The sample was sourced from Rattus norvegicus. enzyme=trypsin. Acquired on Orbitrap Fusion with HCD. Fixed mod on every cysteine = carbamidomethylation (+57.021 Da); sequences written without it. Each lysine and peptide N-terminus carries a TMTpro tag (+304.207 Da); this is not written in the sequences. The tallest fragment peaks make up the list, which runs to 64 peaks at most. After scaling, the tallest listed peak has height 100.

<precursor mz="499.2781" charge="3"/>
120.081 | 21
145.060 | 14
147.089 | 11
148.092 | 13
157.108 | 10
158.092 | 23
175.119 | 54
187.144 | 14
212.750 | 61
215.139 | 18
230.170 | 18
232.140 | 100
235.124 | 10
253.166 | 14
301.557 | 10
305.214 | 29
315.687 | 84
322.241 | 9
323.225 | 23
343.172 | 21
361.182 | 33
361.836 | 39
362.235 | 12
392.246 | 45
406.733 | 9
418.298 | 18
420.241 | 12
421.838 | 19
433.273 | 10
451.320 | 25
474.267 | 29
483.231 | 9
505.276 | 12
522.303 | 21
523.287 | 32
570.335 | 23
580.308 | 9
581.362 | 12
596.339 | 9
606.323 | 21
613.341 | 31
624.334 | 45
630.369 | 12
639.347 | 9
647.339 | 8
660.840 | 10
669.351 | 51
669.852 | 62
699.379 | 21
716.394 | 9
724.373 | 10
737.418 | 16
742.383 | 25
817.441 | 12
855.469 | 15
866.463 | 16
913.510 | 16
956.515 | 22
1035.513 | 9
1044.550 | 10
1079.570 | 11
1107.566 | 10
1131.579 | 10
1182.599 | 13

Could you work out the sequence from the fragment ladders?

Precursor at m/z 499.2781 and 3+, hence neutral mass 1494.812 Da.

The y ions, taken from the C-terminus, build up from water plus a proton (19.018):
y1 175.119: +156.101 = R
y2 232.140: +57.021 = G
y3 361.182: +129.042 = E
y5 630.369: +269.187 = possibly L/I + R
From the last y ion to the intact peptide (MH+): 865.45 = a gap, not read here

b series | from N-terminus | start H+ (1.007):
b1 392.246: +391.239 = S with the terminal +304.21
b2 523.287: +131.041 = M
b3 624.334: +101.047 = T
b4 737.418: +113.084 = L/I
b5 866.463: +129.045 = E

Combined: SMTLE<gap 269.187>EGR. These steps give only the mass of each gap. I and L are not distinguished.

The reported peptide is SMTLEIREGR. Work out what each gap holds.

Gap 269.187 -> IR (269.185)
Peptide mass: 1494.815 Da (calculated).

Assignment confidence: 0.99
Interpreted peaks:
175.119,y1
232.140,y2
361.182,y3
630.369,y5
315.687,y5(2+)
392.246,b1
523.287,b2
624.334,b3
737.418,b4
866.463,b5
157.108,y1-H2O
158.092,y1-NH3
343.172,y3-H2O
613.341,y5-NH3
742.383,y6-NH3
855.469,y7-NH3
956.515,y8-NH3
505.276,b2-H2O
606.323,b3-H2O
596.339,a3
187.144,TL-CO internal
215.139,TL internal
305.214,cleaved tag